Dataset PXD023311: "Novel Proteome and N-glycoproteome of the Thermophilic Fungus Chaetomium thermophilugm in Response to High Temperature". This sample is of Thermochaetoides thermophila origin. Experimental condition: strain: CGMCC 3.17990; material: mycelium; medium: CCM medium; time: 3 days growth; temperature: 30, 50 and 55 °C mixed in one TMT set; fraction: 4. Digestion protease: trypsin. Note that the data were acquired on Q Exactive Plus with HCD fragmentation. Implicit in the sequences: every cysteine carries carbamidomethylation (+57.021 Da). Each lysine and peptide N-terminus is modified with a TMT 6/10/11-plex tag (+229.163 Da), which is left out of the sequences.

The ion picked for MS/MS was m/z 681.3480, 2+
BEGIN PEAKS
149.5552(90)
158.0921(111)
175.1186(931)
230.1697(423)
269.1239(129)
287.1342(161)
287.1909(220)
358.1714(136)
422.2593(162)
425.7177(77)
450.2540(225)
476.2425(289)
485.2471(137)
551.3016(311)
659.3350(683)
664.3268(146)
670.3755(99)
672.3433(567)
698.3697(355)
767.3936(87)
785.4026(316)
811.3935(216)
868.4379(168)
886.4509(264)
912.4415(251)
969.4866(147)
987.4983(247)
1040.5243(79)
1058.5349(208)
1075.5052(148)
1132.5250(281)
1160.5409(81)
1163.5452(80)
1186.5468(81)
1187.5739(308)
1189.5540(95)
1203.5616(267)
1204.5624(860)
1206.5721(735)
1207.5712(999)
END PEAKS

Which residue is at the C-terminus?
Arginine, symbol R.

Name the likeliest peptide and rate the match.
GYTFSTTAER
Est. probability: 0.99

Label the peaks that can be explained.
{"175.12": "y_1", "672.34": "prec-H2O(2+)", "230.17": "tag ion", "698.37": "b_4", "785.40": "b_5", "551.30": "b_3", "1187.57": "b_9", "476.24": "y_4", "886.45": "b_6", "912.44": "y_8", "987.50": "b_7", "450.25": "b_2", "287.19": "b_1", "811.39": "y_7", "1058.53": "b_8", "868.44": "b_6-H2O", "422.26": "a_2", "287.13": "y_2-NH3", "1075.51": "y_9", "969.49": "b_7-H2O", "664.33": "y_6", "358.17": "y_3-NH3", "158.09": "y_1-NH3", "670.38": "a_4", "767.39": "b_5-H2O", "1040.52": "b_8-H2O"}

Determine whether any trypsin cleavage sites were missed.
Missed cleavages: none.